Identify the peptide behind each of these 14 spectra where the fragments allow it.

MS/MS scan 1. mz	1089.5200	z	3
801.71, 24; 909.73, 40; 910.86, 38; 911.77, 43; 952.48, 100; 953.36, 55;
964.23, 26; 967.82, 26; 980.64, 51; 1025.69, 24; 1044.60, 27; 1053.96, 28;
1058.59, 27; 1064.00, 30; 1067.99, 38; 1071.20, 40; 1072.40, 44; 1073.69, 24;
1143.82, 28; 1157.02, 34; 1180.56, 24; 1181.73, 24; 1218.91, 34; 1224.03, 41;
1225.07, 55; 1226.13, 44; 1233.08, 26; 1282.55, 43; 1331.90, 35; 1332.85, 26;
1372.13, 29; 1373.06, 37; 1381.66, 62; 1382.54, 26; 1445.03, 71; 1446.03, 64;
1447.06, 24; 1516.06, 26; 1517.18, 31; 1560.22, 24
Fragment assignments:
801.71 b8+
909.73 y9+
911.77 y17++
980.64 y10+
1143.82 b22++
1218.91 b13+
1233.08 y24++
1331.90 b14+
1332.85 b14+ isotope
1381.66 y27++
1445.03 b15+
1446.03 b15+ isotope
1516.06 b16+
Potential peptides:
1. IDGAFPSISSDGALIAYN(+0.98)TDFEASDSGVM(+15.99)VAK via the M+1 peak (prob. 40%)
2. IDGAFPSISSDGALIAYNTDFEASDSGVM(+15.99)VAK via the M+2 peak (prob. 30%)
A deamidated peptide is hard to tell from a heavier isotope of the unmodified one.

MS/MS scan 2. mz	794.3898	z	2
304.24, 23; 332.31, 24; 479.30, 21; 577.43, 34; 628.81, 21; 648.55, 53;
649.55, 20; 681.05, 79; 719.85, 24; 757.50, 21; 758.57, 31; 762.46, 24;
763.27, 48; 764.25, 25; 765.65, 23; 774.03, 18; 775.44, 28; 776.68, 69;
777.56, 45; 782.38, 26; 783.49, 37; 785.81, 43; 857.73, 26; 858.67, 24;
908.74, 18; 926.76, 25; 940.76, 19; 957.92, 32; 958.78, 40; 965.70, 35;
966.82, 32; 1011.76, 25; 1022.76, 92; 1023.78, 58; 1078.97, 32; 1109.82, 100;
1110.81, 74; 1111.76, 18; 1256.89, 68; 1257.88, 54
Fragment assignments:
304.24 a2+
332.31 b2+
479.30 b3+
577.43 y5+
648.55 y6+
649.55 y6+ isotope
785.81 precursor-H2O++
908.74 y8+
940.76 b8+
965.70 y9+
1011.76 b9+
1022.76 y10+
1023.78 y10+ isotope
1109.82 y11+
1110.81 y11+ isotope
1256.89 y12+
1257.88 y12+ isotope
Potential peptides:
1. W(+31.99)LFSGGLFATDDVK (prob. 90%)
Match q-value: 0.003
Order not shown by the fragments: W1-L2, L7-F8, T10-K14

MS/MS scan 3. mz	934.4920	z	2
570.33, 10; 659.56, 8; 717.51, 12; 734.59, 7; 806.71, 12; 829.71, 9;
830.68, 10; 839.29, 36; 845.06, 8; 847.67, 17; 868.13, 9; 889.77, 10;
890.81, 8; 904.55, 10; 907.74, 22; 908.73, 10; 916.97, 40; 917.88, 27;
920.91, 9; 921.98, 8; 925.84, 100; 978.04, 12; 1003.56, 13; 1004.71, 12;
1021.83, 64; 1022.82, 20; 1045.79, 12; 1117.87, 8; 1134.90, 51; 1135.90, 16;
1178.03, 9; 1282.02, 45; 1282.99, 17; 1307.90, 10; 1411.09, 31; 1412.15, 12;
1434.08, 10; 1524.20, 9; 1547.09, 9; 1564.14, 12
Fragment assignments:
570.33 b5-NH3+
659.56 y6+
717.51 b6-NH3+
734.59 b6+
806.71 y7+
829.71 b7-H2O+
830.68 b7-NH3+
847.67 b7+
889.77 y8-H2O+
907.74 y8+
908.73 y8+ isotope
925.84 precursor-H2O++
1021.83 y9+
1022.82 y9+ isotope
1045.79 b9-NH3+
1117.87 y10-NH3+
1134.90 y10+
1135.90 y10+ isotope
1282.02 y11+
1282.99 y11+ isotope
1411.09 y12+
1412.15 y12+ isotope
1524.20 y13+
1547.09 b13-NH3+
1564.14 b13+
Potential peptides:
1. QSEIEFLNTFQLLSAK (prob. 99%)
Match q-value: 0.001
Order not shown by the fragments: Q1-E3, Q11-L13, S14-K16

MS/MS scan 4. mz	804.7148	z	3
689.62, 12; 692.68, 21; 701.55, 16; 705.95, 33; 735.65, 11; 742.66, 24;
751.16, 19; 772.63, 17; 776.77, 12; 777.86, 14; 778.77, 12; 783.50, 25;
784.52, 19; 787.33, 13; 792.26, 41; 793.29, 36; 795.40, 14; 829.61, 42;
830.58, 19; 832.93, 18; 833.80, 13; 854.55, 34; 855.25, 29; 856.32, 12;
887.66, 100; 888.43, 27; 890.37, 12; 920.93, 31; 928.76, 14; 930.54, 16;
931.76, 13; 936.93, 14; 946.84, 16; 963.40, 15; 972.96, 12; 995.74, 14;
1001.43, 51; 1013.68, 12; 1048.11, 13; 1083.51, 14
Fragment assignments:
701.55 y5+
742.66 b14++
772.63 y6+
792.26 b15++
829.61 y7+
830.58 y7+ isotope
928.76 y8+
995.74 b10+
Potential peptides:
1. EATHGEGVDVILDM(+15.99)VGASYFER via the M+1 peak (prob. 30%)

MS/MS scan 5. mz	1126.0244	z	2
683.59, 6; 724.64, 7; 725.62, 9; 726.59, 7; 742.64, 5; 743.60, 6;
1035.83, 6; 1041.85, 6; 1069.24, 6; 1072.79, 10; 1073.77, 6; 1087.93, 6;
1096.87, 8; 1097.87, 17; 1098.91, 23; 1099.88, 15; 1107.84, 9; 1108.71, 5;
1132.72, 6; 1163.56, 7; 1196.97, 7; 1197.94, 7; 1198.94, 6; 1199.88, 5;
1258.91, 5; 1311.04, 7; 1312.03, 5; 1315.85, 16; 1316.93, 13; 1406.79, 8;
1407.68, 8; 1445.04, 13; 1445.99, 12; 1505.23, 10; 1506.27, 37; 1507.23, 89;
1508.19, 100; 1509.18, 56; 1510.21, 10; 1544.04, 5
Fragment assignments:
683.59 y6+
1069.24 y18++
1072.79 y9+
1073.77 y9+ isotope
1258.91 y10+
1315.85 y11+
1316.93 y11+ isotope
1445.04 y12+
1445.99 y12+ isotope
1544.04 y13+
Potential peptides:
1. IMYGELVEGWFELYNDSGK via the M+1 peak (prob. 75%)

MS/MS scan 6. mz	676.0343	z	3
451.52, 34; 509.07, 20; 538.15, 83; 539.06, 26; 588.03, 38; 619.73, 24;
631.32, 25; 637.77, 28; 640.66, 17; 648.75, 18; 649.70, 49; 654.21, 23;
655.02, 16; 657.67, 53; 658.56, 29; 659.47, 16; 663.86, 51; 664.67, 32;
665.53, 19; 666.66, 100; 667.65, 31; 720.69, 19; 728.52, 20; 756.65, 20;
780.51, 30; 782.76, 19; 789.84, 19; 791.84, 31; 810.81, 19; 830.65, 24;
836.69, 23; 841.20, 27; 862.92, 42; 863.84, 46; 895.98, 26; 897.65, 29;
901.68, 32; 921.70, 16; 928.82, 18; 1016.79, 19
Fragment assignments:
451.52 y8++
509.07 y9++
649.70 y12++
657.67 b8+
658.56 b8+ isotope
720.69 y14++
728.52 b9+
782.76 b17++ or y16-H2O++
791.84 y16++
901.68 y8+
1016.79 y9+
Potential peptides:
1. AVTTAAAAAPAIDPTLQDSLK via the M+1 peak (prob. 40%)

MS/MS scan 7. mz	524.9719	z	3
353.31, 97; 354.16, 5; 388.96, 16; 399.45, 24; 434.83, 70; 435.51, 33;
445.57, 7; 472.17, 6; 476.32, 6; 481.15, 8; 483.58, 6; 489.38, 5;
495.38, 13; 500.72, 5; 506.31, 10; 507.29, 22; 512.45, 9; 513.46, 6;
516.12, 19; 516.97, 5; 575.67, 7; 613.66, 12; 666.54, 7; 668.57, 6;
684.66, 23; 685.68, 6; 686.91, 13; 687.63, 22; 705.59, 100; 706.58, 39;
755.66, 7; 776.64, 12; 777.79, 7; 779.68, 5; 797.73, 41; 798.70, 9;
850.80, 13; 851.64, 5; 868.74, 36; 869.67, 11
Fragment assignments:
353.31 y6++
388.96 y7++
399.45 b8++
434.83 b9++
445.57 y8++
481.15 y9++
495.38 y4+
575.67 b12++
613.66 b6+
666.54 b7-H2O+
684.66 b7+
685.68 b7+ isotope
686.91 y13++
705.59 y6+
706.58 y6+ isotope
776.64 y7+
777.79 y7+ isotope
779.68 b8-H2O+
797.73 b8+
798.70 b8+ isotope
850.80 b9-H2O+
851.64 b9-H2O+ isotope
868.74 b9+
869.67 b9+ isotope
Potential peptides:
1. LSLADLALAPIASW(+3.99)K (prob. 85%)
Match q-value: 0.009
Order not shown by the fragments: L1-S2, L3-L6, P10-I11, S13-K15

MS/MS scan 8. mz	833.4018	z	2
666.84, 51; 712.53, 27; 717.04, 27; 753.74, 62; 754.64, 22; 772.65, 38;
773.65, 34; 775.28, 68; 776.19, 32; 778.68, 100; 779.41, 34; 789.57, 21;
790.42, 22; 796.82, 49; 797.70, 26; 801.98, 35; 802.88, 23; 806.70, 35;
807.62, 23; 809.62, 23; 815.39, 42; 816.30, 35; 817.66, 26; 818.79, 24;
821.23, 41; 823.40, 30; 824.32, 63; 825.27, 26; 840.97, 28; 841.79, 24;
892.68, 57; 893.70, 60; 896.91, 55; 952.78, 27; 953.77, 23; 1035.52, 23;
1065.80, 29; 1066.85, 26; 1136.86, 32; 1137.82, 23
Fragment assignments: none made
Potential peptides: unknown

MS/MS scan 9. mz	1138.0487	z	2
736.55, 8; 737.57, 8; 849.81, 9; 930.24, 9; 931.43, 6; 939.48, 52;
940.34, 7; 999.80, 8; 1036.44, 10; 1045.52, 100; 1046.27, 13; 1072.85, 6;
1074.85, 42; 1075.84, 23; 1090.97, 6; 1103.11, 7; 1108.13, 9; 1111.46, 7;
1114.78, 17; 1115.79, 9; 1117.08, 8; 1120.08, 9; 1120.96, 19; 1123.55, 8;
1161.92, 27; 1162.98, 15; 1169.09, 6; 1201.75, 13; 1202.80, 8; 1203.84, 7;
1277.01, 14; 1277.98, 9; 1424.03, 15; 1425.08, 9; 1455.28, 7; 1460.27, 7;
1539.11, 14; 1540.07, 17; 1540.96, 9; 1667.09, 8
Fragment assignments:
736.55 y6+
849.81 y7+
930.24 y17-H2O++
999.80 b9+
1036.44 y19-H2O++
1074.85 y10+
1075.84 y10+ isotope
1114.78 b10+
1115.79 b10+ isotope
1161.92 y11+
1162.98 y11+ isotope
1201.75 b11+
1202.80 b11+ isotope
1277.01 y12+
1277.98 y12+ isotope
1424.03 y13+
1425.08 y13+ isotope
1539.11 y14+
1540.07 b15+
1540.96 b15+ isotope
1667.09 y15+
Potential peptides:
1. ADPDPLQDFDSPGALSDFVLR (prob. 90%)
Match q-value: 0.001
Order not shown by the fragments: A1-L6, P12-A14, S16-R21

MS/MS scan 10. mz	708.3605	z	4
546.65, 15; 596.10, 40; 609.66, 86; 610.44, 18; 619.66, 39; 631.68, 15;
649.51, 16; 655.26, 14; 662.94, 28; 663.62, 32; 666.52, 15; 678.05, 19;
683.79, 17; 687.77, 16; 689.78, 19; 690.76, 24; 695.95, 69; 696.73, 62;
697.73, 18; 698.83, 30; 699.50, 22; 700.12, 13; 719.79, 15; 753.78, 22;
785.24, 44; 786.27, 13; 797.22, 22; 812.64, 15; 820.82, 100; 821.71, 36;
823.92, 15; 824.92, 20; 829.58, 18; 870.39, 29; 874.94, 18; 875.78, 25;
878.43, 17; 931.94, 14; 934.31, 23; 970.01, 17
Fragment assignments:
596.10 b13++
631.68 b14++
785.24 y13++
797.22 b17++
820.82 y14++
934.31 y16++
Potential peptides:
1. GAVHSQGALAAQVAMLSSAWQYKPSDR via the M+1 peak (prob. 65%)
2. GAVHSQGALAAQVAMLSSAWQ(+0.98)YKPSDR (prob. 25%)
A deamidated peptide is hard to tell from a heavier isotope of the unmodified one.

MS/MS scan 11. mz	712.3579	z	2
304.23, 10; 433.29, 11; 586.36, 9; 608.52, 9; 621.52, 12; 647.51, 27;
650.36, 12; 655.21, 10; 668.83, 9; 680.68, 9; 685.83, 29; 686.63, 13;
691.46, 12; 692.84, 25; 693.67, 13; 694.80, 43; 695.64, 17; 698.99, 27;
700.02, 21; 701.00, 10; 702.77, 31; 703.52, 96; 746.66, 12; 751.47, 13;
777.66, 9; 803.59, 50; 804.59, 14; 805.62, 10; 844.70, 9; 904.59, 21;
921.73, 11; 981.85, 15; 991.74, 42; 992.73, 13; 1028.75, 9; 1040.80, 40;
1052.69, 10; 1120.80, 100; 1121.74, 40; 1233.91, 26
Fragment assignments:
304.23 b2+
433.29 b3+
608.52 y12-H2O++
621.52 b5+
647.51 y6+
703.52 precursor-H2O++
746.66 y7+
777.66 b7+
803.59 y8+
804.59 y8+ isotope
904.59 y9+
991.74 y10+
992.73 y10+ isotope
1120.80 y11+
1121.74 y11+ isotope
1233.91 y12+
Potential peptides:
1. W(+3.99)IESTGVENIGSK (prob. 90%)
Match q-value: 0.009
Order not shown by the fragments: E8-K13

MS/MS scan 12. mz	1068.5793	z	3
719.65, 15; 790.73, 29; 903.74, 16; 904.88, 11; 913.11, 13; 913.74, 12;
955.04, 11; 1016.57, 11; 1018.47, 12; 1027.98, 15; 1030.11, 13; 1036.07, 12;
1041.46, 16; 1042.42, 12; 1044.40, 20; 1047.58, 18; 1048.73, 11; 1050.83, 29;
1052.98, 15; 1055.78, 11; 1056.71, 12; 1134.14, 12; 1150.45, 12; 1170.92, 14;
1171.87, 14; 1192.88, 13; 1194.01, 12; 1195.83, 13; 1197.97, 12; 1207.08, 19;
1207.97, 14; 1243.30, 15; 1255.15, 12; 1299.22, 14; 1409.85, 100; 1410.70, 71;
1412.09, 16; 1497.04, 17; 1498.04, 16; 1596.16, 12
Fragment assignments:
719.65 y7+
790.73 y8+
903.74 y9+
904.88 y9+ isotope
1016.57 y10+
1150.45 b22++
1207.08 b23++
1409.85 y13+
1410.70 y13+ isotope
1497.04 y14+
1498.04 y14+ isotope
1596.16 y15+
Potential peptides:
1. ITGLPVIDEDGKLVGVVSDYDLLALDSISGK via the M+2 peak (prob. 90%)
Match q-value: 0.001
Order not shown by the fragments: I1-V16, D19-D21, L25-K31

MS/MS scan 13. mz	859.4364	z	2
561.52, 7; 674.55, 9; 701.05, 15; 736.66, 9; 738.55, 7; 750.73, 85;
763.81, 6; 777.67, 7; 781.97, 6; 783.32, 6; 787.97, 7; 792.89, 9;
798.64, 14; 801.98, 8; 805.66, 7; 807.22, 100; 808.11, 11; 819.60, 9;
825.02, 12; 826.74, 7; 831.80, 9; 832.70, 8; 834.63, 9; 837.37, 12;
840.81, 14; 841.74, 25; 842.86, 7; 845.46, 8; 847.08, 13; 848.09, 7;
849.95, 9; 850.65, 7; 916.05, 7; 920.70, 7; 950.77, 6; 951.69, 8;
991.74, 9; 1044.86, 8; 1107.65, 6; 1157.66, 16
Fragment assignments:
561.52 y5+
674.55 y6+
798.64 b8+
805.66 y7+
850.65 precursor-H2O++
920.70 y8+
991.74 y9+
1157.66 b11+
Potential peptides:
1. IVTVQDAADMIQDVIS (prob. 85%)
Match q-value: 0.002
Order not shown by the fragments: I1-A7, Q12-S16

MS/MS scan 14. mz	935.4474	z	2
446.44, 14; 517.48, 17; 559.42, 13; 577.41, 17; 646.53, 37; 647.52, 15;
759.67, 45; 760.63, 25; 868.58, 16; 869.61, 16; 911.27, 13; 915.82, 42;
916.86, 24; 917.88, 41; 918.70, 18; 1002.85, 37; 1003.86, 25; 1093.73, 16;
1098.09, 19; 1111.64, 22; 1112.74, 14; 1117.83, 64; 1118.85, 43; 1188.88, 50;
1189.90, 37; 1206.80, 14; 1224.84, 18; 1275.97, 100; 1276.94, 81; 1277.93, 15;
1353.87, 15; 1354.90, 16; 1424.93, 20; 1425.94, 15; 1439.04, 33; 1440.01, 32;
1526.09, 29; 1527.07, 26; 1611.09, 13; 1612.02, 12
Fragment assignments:
446.44 y3+
517.48 y4+
559.42 y10++
577.41 b6-H2O+
646.53 y5+
647.52 y5+ isotope
759.67 y6+
760.63 y6+ isotope
868.58 b9+
915.82 y8+
916.86 y8+ isotope
1002.85 y9+
1003.86 y9+ isotope
1093.73 b12-H2O+
1111.64 b12+
1112.74 b12+ isotope
1117.83 y10+
1118.85 y10+ isotope
1188.88 y11+
1189.90 y11+ isotope
1206.80 b13-H2O+
1224.84 b13+
1275.97 y12+
1276.94 y12+ isotope
1353.87 b14+
1354.90 b14+ isotope
1424.93 b15+
1425.94 b15+ isotope
1439.04 y13+
1440.01 y13+ isotope
1526.09 y14+
1527.07 y14+ isotope
1611.09 b16+
1612.02 b16+ isotope
Potential peptides:
1. N(+0.98)GTASYSADSGVIEAWIK (prob. 95%)
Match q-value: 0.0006
Order not shown by the fragments: N1-A4, G11-V12, I17-K18

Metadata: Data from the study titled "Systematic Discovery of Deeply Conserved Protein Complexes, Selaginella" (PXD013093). Taxonomy: Selaginella moellendorffii. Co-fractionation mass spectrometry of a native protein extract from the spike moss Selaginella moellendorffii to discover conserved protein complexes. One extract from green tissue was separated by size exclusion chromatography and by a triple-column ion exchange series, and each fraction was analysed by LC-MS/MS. Cleavage enzyme: trypsin. The instrument was Orbitrap Fusion Lumos. Fragment tolerance: 0.5 m/z.